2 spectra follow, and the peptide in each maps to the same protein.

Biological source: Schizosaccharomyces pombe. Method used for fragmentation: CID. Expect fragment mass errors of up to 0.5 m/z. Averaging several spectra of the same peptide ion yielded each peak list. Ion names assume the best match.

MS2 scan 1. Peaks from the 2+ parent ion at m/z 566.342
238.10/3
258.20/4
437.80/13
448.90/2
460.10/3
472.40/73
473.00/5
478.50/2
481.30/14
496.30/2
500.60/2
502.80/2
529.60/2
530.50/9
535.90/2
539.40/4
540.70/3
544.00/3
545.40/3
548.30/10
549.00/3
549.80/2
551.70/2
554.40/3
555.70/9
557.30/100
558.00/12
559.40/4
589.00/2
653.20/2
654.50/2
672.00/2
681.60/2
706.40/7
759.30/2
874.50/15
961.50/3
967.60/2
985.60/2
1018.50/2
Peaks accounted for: y4 (460.10), y5 +V (559.40), y6 +F (706.40), y8 +PA (874.50), y8++ (437.80), y9 +S (961.50), y9++ (481.30), y10 +G (1018.50), b3 +LGS (258.20), b10 (985.60), y9-H2O++ (472.40), a6 (545.40), precursor-H2O++ (557.30)
ID: LGSPAFVTLVK
Assignment confidence: high, 99%

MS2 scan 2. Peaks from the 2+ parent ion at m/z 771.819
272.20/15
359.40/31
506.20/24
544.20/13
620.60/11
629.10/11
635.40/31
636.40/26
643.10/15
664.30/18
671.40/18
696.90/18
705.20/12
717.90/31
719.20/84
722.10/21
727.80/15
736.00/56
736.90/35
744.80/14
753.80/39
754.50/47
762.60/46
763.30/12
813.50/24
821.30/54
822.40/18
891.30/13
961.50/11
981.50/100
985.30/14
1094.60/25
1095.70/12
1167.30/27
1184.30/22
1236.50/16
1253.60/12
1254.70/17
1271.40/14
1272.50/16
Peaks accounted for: y3 +SPR (359.40), y4 +F (506.20), y5 +E (635.40), y7 +GE (821.30), y8 +C[Carbamidomethyl] (981.50), y9 +L (1094.60), y10 +C[Carbamidomethyl] (1254.70), y11++ +S (671.40), b6 (722.10), b10 (1184.30), b11 +S (1271.40), y10-H2O (1236.50), b5-H2O (544.20), b6-NH3 (705.20), b8-NH3 (891.30), b11-H2O (1253.60), y2 or b3-NH3 (272.20), precursor-H2O++ (762.60), y7 isotope (822.40), y9 isotope (1095.70)
ID: NSSC[Carbamidomethyl]LC[Carbamidomethyl]GEEFSPR
Assignment confidence: high, 99%

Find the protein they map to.
Lid2 complex component lid2 (lid2, Q9HDV4).